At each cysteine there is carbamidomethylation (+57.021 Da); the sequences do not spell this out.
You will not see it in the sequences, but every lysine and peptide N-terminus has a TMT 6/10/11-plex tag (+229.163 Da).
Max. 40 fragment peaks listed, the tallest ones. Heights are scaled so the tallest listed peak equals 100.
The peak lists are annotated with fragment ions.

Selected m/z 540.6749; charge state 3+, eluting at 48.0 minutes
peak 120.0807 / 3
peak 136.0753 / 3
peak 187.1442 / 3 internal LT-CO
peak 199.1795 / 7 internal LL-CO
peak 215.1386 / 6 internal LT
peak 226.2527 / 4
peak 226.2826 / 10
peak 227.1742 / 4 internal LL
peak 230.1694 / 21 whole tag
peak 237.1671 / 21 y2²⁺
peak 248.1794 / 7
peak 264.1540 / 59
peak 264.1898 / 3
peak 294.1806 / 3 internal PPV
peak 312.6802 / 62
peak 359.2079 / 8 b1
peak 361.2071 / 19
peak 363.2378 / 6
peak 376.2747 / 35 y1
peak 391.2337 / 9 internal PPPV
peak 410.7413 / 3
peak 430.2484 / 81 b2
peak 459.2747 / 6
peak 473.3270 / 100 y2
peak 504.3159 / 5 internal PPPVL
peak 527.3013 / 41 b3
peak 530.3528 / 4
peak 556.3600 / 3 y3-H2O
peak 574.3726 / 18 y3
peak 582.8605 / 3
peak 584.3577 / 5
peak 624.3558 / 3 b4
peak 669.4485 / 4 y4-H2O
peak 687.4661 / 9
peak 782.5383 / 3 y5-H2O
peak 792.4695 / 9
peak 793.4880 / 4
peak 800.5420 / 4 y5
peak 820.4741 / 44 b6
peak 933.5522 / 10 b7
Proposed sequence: EAPPPVLLTPK (prob. 99%)
Precursor error: -2.2 ppm | Explained intensity: 66% | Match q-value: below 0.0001 | Source protein: Protein PRRC2A (PRRC2A, P48634) | Organism: Homo sapiens | Precursor neutral mass: 1619.003 Da | Residues whose order the peaks leave open: P5-V6

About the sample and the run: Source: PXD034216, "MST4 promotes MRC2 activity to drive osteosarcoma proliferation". Origin (species): Homo sapiens. Conditions of this sample: strain: SaOS-2; material: osteosarcoma cells; tmt mix: MST4 overexpression and empty vector control, three replicates each. Cleavage enzyme: trypsin. Peptides were fragmented with HCD and the spectra were recorded on Orbitrap Fusion.